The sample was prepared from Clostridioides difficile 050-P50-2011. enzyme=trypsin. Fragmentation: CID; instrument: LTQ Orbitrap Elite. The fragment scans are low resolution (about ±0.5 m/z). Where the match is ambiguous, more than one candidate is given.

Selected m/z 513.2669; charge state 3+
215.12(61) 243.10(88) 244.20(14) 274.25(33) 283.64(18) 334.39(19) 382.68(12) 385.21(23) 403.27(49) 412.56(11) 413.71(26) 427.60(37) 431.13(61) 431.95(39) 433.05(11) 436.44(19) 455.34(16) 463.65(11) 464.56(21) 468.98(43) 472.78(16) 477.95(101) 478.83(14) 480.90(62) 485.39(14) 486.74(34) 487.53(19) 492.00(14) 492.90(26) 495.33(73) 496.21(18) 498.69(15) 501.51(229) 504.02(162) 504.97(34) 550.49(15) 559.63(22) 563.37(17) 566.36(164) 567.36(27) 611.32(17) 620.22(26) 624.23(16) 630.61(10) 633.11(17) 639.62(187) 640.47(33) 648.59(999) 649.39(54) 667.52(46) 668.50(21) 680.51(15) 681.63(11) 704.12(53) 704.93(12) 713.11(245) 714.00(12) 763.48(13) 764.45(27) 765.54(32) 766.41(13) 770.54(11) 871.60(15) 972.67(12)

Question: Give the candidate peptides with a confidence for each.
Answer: IEGLKDNTTYEVR
Estimated confidence: 0.99
Other possibilities: -

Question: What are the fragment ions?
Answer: 215.12: a2 | 243.10: b2 | 274.25: y2 | 403.27: y3 | 477.95: b9-H2O++ | 486.74: b9++ | 566.36: y4 | 567.36: y4 M+1 | 639.62: y11-H2O++ | 648.59: y11++ | 667.52: y5 | 668.50: y5 M+1 | 713.11: y12++